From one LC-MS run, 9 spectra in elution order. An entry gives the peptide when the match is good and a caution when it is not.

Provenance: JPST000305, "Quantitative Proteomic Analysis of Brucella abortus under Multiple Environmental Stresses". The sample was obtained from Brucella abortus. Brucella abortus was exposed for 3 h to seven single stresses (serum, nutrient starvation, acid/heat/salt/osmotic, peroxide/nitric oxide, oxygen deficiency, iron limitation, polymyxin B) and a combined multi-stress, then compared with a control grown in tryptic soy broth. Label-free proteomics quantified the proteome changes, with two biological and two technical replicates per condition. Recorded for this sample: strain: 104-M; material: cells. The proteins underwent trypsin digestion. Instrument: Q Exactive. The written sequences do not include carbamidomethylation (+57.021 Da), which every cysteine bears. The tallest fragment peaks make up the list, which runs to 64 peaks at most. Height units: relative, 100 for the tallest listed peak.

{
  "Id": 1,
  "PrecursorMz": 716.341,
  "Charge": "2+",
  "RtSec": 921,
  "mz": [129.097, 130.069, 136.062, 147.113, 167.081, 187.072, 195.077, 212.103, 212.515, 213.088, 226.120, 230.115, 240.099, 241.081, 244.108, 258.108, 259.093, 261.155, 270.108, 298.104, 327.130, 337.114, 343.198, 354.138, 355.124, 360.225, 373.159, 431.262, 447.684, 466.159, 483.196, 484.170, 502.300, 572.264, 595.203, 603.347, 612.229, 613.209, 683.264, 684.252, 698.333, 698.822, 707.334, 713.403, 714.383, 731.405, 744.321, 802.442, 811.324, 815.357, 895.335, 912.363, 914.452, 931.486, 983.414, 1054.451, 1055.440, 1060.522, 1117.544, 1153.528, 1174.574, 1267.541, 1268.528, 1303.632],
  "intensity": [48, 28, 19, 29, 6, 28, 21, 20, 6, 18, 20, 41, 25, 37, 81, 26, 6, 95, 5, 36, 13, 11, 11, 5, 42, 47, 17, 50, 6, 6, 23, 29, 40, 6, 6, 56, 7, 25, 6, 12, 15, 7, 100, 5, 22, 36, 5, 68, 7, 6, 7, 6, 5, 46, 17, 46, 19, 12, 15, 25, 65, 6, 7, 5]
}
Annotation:
147.11  y1
187.07  int EG
230.12  a2
240.10  b2-18
241.08  b2-17
258.11  b2
259.09  int EE
261.16  y2
298.10  b3-17
343.20  y3-17
354.14  b4-18
355.12  b4-17
360.23  y3
431.26  y4
484.17  b5-17
502.30  y5
603.35  y6
612.23  b6-18
613.21  b6-17
683.26  b7-18
684.25  b7-17
707.33  precursor-18^2
714.38  y7-17
731.41  y7
802.44  y8
811.32  b8-18
912.36  b9-18
914.45  y9-17
931.49  y9
983.41  b10-18
1054.45  b11-18
1060.52  y10
1117.54  y11
1174.57  y12
Best match: QEGGEEAQTAAVNK
Estimated confidence: 99%
Other possibilities: n/a
PTMs: none; Formula: C57H94N18O25; Bond coverage: 12 of 13

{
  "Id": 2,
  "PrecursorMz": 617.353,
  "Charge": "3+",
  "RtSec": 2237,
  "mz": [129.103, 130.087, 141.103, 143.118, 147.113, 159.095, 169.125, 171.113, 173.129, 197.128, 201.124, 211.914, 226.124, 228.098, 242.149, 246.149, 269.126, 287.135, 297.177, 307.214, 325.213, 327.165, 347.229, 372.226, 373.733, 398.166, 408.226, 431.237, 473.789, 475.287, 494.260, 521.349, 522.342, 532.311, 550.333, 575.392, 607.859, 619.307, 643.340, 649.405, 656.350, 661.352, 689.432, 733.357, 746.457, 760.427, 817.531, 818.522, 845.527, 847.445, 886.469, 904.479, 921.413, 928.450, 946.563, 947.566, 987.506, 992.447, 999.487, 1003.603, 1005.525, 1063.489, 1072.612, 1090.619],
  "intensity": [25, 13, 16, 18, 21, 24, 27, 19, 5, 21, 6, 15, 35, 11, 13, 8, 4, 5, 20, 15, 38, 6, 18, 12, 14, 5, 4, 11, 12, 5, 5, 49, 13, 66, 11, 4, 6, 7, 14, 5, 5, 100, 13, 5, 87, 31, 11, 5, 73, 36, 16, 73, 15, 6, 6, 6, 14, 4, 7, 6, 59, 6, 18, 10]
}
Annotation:
129.10  y1-18
130.09  y1-17
147.11  y1
173.13  int VT-28
197.13  int PV
201.12  int VT
269.13  int GQT-18
287.14  int GQT
307.21  b3-18
347.23  y3
373.73  b8^2
473.79  b10^2
475.29  y4
494.26  y10-18^2
521.35  b5
532.31  y5
643.34  y6-18
656.35  y14-18^2
661.35  y6
689.43  b7
746.46  b8
760.43  y7
817.53  a9
845.53  b9
847.45  y8
886.47  y9-18
904.48  y9
946.56  b10
947.57  b10+i
987.51  y10-18
1003.60  b11
1005.53  y10
1072.61  b12-18
1090.62  b12
Best match: KPVPVPAGVTGSVEGQTVK
Estimated confidence: 99%
Other possibilities: n/a
PTMs: none; Formula: C82H140N22O26; Bond coverage: 12 of 18

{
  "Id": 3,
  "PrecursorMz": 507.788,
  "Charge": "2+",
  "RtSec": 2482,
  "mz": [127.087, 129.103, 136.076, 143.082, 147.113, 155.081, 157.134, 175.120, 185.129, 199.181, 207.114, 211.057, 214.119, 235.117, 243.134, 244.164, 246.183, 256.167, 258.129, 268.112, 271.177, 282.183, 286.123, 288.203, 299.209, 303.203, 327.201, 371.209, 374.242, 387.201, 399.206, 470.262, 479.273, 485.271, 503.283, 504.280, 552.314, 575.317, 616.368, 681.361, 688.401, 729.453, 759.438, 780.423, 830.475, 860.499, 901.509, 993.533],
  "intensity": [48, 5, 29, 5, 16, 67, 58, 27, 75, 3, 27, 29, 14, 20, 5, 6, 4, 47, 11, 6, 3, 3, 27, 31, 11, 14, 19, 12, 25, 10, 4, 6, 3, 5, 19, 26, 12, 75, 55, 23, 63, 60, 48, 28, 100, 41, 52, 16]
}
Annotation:
127.09  a2
129.10  y1-18
147.11  y1
155.08  b2
246.18  y2
258.13  a3
268.11  b3-18
286.12  b3
303.20  y3
371.21  a4
374.24  y4
399.21  b4
479.27  y9^2
485.27  y5-18
503.28  y5
616.37  y6
729.45  y7
860.50  y8
Best match: GPMIIEAGVK
Estimated confidence: 99%
Other possibilities: n/a
PTMs: none; Formula: C45H79N11O13S; Bond coverage: 9 of 9
Probably mixed in: IAAALASEIR (2+), giving y1 175.12, b2 185.13, b3 256.17, y2 288.20, b4 327.20, y4 504.28, y5 575.32, y6 688.40, y7 759.44, y8 830.48, y9 901.51

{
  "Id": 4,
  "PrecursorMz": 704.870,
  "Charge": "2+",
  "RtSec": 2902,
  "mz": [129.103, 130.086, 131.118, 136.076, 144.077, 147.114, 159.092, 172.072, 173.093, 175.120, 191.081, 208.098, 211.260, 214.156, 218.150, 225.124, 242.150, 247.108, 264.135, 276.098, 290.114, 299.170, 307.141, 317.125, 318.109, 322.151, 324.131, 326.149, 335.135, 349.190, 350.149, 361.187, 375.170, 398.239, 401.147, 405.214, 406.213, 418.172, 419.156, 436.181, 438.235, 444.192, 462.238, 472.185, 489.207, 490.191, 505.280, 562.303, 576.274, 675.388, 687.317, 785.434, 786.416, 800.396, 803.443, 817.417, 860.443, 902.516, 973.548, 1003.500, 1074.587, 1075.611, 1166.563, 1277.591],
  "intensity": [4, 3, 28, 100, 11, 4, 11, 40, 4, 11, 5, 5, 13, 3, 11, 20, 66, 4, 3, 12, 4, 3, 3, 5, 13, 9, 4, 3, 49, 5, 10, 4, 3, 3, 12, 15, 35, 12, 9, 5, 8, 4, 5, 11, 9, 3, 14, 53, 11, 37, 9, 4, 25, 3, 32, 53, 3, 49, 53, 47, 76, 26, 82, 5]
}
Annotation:
129.10  y1-18
130.09  y1-17
136.08  immonium Y
144.08  a2
147.11  y1
172.07  b2
173.09  int TA
218.15  y2
299.17  int AVQ
307.14  a3
317.13  b3-18
318.11  b3-17
335.14  b3
349.19  y3
398.24  int VQLG
406.21  y4
418.17  b4-18
419.16  b4-17
436.18  b4
489.21  b5-18
490.19  b5-17
505.28  y5
562.30  y6
675.39  y7
786.42  y8-17
803.44  y8
902.52  y9
973.55  y10
1074.59  y11
Best match: NGYTAVQLGVGMAK
Estimated confidence: 99%
Other possibilities: n/a
PTMs: none; Formula: C61H101N17O19S; Bond coverage: 12 of 13
Probably mixed in: LQYWLQNTGER (2+), giving y1 175.12, b2 242.15, b3 405.21, y5 576.27, y7 817.42, y8 1003.50, y9 1166.56

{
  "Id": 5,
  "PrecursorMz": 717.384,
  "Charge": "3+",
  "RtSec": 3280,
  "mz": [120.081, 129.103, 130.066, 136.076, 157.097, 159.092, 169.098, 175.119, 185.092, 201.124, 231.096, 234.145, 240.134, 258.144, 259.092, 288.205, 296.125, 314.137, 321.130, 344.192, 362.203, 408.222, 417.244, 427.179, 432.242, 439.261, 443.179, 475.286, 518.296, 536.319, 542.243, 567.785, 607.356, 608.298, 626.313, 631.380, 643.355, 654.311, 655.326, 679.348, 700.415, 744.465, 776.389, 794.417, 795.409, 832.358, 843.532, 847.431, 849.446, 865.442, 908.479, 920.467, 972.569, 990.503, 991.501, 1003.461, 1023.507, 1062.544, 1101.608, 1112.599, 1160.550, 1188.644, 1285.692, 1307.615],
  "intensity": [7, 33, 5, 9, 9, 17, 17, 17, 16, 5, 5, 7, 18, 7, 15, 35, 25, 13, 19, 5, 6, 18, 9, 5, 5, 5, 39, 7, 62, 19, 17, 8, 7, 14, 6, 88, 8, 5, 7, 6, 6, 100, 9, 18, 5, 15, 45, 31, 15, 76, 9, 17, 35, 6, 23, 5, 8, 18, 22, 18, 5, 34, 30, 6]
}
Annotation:
157.10  int PS-28
169.10  int PA
175.12  y1
185.09  int PS
231.10  a2
240.13  int APA
259.09  b2
288.21  y2
296.13  int PSE-18
314.14  int PSE
408.22  int PAPAA
417.24  y3
443.18  int PSEE
518.30  y4
542.24  int PSEEV
608.30  b6-18
626.31  b6
631.38  y5
643.36  y11^2
654.31  b13^2
744.47  y6
776.39  b8-18
794.42  b8
843.53  y7
847.43  b9-18
865.44  b9
972.57  y8
1101.61  y9
1160.55  b12-18
1188.64  y10
1285.69  y11
1307.62  b13
Best match: EEAKPAPAAPSEEVLLTEIR
Estimated confidence: 99%
Other possibilities: n/a
PTMs: none; Formula: C94H156N24O33; Bond coverage: 14 of 19

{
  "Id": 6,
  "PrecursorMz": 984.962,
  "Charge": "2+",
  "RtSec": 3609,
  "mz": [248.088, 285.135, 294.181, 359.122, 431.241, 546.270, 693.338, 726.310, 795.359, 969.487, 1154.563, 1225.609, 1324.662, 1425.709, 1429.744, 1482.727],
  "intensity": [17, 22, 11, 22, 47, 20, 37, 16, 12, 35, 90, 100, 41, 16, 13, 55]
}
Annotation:
285.14  int HF
294.18  y2
359.12  b3
431.24  y3
546.27  y4
693.34  y5
726.31  b7-18
969.49  y7
1154.56  y9
1225.61  y10
1324.66  y11
1425.71  y12
1482.73  y13
Best match: DDQQGTVAGQYIFDHFK
Estimated confidence: 99%
Other possibilities: n/a
PTMs: none; Formula: C88H125N23O29; Bond coverage: 11 of 16

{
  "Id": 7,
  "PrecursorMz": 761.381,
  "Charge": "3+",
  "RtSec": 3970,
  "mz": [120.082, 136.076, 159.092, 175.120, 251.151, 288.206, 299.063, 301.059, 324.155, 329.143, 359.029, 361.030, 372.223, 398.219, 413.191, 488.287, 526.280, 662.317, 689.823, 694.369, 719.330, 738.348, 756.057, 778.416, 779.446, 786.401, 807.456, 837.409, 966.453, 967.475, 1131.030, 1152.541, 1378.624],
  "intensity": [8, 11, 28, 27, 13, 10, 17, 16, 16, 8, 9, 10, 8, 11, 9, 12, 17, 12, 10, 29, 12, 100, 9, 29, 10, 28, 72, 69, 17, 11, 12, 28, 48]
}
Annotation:
120.08  immonium F
136.08  immonium Y
159.09  immonium W
175.12  y1
251.15  b2
288.21  y2
324.16  int PPE
398.22  b3
488.29  y4
526.28  b4
689.82  y11^2
694.37  b6
738.35  y12^2
807.46  b7
837.41  y7
966.45  y8
1152.54  y9
1378.62  y11
Best match: LHFQPALPPEWEGYEAELR
Estimated confidence: 99%
Other possibilities: n/a
PTMs: none; Formula: C107H152N26O30; Bond coverage: 12 of 18

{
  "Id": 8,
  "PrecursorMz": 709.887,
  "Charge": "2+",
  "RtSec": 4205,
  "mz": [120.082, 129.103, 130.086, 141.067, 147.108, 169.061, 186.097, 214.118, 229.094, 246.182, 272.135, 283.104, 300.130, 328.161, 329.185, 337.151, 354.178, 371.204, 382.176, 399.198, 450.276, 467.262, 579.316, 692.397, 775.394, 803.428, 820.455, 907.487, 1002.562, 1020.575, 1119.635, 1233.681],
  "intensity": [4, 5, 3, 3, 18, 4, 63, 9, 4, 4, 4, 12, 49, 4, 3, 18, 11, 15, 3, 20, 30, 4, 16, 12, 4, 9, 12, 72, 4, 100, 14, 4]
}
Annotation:
120.08  immonium F
129.10  y1-18
130.09  y1-17
169.06  b2-17
214.12  int NV
229.09  int NN
246.18  y2
272.14  a3
283.10  b3-17
300.13  b3
328.16  int NNV
371.20  a4
382.18  b4-17
399.20  b4
450.28  y4
579.32  y5
692.40  y6
803.43  y7-17
820.46  y7
907.49  y8
1002.56  y9-18
1020.58  y9
1119.64  y10
1233.68  y11
Best match: ANNVLSQLEGFVK
Estimated confidence: 99%
Other possibilities: n/a
PTMs: none; Formula: C63H103N17O20; Bond coverage: 9 of 12

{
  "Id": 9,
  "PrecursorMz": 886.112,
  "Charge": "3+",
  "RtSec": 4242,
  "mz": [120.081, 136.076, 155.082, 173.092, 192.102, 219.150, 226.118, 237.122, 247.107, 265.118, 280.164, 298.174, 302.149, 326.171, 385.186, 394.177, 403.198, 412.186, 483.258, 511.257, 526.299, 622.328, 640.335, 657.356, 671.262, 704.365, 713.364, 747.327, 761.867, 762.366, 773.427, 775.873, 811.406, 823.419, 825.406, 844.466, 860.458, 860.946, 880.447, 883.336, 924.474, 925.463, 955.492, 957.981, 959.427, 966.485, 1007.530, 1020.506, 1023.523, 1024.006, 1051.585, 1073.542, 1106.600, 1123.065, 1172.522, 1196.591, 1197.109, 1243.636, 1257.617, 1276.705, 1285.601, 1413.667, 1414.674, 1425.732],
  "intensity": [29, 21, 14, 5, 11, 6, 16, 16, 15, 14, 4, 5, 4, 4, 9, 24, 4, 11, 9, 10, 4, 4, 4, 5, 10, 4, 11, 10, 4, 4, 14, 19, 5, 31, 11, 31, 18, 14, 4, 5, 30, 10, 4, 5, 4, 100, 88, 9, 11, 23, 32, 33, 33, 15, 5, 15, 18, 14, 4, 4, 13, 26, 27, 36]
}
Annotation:
120.08  immonium F
136.08  immonium Y
280.16  b3-18
298.17  b3
526.30  y9^2
823.42  y7-18
880.45  precursor-17^3
966.49  b10
1051.59  y9
1276.71  y11
Best match: LSPVTPANDASDPDPQPLFDYVIGK
Estimated confidence: 60%
Other possibilities: n/a
Probably mixed in: TAVTANVAYELVPGFTVTPEVSYTK (3+), giving b2 173.09, b7 657.36, y8 924.47, b10 1020.51, y13 1425.73